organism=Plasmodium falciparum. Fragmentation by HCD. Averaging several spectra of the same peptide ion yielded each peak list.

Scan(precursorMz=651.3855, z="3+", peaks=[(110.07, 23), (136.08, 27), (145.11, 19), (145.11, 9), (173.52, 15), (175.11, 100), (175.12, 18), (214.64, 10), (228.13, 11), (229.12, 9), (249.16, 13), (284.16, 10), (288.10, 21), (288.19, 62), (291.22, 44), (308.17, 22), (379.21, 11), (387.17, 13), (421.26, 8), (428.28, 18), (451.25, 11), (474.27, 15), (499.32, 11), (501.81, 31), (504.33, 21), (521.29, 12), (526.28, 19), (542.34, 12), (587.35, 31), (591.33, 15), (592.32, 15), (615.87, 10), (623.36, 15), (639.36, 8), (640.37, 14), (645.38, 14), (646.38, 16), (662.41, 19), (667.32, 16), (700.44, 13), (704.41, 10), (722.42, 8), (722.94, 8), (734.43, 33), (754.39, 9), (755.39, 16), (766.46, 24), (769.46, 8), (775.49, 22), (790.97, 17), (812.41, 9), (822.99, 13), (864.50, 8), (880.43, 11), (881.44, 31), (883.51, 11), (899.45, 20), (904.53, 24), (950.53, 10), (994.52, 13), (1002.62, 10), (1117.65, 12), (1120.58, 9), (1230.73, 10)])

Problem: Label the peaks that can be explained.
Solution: 501.81 (y7++); 136.08 (imm Y); 766.46 (y12++); 308.17 (b1); 775.49 (y5); 662.41 (y4); 145.11 (whole tag); 175.12 (y1); 591.33 (b4-H2O); 645.38 (precursor-H2O+++); 822.99 (y13++); 1117.65 (y8); 1230.73 (y9); 1002.62 (y7); 704.41 (b5-H2O); 950.53 (b7); 615.87 (y9++); 722.94 (y11++); 722.42 (b5); 421.26 (b2)

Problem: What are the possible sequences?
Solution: [iTRAQ4plex]-YISTILDNLLNTK[iTRAQ4plex]R (near certain)

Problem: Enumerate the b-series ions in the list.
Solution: b1, b2, b5 and b7.